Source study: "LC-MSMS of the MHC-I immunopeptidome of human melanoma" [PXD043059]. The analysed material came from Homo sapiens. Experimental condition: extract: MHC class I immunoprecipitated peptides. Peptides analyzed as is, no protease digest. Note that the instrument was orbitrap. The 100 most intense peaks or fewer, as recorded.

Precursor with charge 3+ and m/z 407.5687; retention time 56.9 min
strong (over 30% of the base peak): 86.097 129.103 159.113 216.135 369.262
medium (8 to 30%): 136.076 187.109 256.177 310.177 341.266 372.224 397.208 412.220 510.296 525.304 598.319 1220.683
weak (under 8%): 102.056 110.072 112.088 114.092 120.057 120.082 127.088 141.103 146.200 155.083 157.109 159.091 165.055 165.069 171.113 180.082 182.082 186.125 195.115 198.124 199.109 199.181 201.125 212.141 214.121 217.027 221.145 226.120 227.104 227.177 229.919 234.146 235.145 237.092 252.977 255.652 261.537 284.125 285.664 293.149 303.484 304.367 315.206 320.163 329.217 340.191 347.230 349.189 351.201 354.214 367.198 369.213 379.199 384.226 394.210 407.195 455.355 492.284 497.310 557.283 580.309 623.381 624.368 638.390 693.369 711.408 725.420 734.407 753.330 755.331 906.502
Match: SVKGPELLSKY [high]
PTMs: none; Explained intensity: 59%; Bonds covered: 9 of 10; Source protein: Peroxisomal ATPase PEX1 (PEX1, O43933)
Ion assignments:
ion	m/z
immonium L/I	86.097
immonium E	102.056
internal GP-CO	127.088
immonium Y	136.076
internal GP	155.083
a2	159.113
y1	182.082
internal KG	186.125
b2	187.109
internal SK-H2O	198.124
y3(2+)	199.109
internal LL-CO	199.181
internal LS	201.125
internal SK	216.135
internal PE	227.104
internal LL	227.177
b5(2+)	235.145
y4(2+)	255.652
internal GPE	284.125
y2-NH3	293.149
y2	310.177
b3	315.206
internal PEL	340.191
b4-H2O	354.214
b4	372.224
y3-H2O	379.199
y3	397.208
internal KGPE	412.220
y4-H2O	492.284
y4	510.296
b6-H2O	580.309
b6	598.319
y5	623.381
b7	711.408
y6-H2O	734.407
y8	906.502